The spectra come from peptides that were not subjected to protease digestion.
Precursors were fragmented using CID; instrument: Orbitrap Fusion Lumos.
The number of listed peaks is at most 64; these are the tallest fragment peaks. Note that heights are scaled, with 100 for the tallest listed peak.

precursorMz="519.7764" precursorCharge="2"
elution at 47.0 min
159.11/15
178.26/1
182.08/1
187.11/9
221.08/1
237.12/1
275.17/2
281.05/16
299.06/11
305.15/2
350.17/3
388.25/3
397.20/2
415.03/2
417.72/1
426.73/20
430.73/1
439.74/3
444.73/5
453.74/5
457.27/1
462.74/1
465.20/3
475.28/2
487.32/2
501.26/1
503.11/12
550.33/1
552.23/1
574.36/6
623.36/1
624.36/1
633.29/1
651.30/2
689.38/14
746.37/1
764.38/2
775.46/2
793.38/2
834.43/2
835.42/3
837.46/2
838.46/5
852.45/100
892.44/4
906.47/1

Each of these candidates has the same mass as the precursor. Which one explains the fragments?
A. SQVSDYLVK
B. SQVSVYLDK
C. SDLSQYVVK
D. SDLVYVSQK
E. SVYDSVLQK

E.

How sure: 99%
Ion assignments:
mz,ion
159.11,a2
187.11,b2
275.17,y2
350.17,b3
388.25,y3
417.72,y7-18^2
426.73,y7^2
465.20,b4
487.32,y4
552.23,b5
574.36,y5
633.29,b6-18
651.30,b6
689.38,y6
746.37,b7-18
764.38,b7
834.43,y7-18
835.42,y7-17
852.45,y7
892.44,b8